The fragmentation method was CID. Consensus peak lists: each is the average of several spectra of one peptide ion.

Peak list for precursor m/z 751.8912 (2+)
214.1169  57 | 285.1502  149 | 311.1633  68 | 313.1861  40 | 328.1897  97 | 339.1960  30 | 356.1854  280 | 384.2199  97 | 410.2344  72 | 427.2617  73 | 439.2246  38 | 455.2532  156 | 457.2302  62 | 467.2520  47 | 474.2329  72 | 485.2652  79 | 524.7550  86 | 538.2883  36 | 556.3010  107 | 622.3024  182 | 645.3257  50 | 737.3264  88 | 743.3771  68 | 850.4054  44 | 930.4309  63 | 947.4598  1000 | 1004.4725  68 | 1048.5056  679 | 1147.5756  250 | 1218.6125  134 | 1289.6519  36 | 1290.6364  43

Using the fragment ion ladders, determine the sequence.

Charge 2+ and m/z 751.8912 put the neutral mass of the precursor at 1501.768 Da.

y ions in order from the C-terminus, measured from water plus a proton (19.018):
y ion 622.3024: +603.2846 = a stretch that the mass alone does not identify
y ion 737.3264: +115.0240 = D
y ion 850.4054: +113.0790 = L/I
y ion 947.4598: +97.0544 = P
y ion 1048.5056: +101.0458 = T
y ion 1147.5756: +99.0700 = V
y ion 1218.6125: +71.0369 = A
y ion 1289.6519: +71.0394 = A
Last y ion to MH+: 213.12 = a gap (could be G + R, or N + V, in either order)

The b ions, taken from the N-terminus, build up from a proton (1.007):
b ion 214.1169: +213.1096 = a gap (could be G + R, or N + V, in either order)
b ion 285.1502: +71.0333 = A
b ion 356.1854: +71.0352 = A
b ion 455.2532: +99.0678 = V
b ion 556.3010: +101.0478 = T

These steps get as far as [gap 213.1096]AAVTPLD[gap 603.2846], leaving the gaps open. Read L as L or I.

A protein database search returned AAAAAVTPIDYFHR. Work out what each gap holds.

Gap 213.1096 -> AAA (213.111)
Gap 603.2846 -> YFHR (603.292)
Calculated mass 1501.768 Da; observed 1501.768 Da.

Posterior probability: 99%
Labelled peaks:
214.1169,b3
285.1502,b4
313.1861,internal AAAV
328.1897,a5
356.1854,b5
427.2617,a6
455.2532,b6
474.2329,y7^2+
524.7550,y8^2+
538.2883,b7-H2O
556.3010,b7
622.3024,y4
645.3257,y11^2+
737.3264,y5
743.3771,prec-NH3^2+
850.4054,y6
930.4309,y7-NH3
947.4598,y7
1048.5056,y8
1147.5756,y9
1218.6125,y10
1289.6519,y11
1290.6364,y11 isotope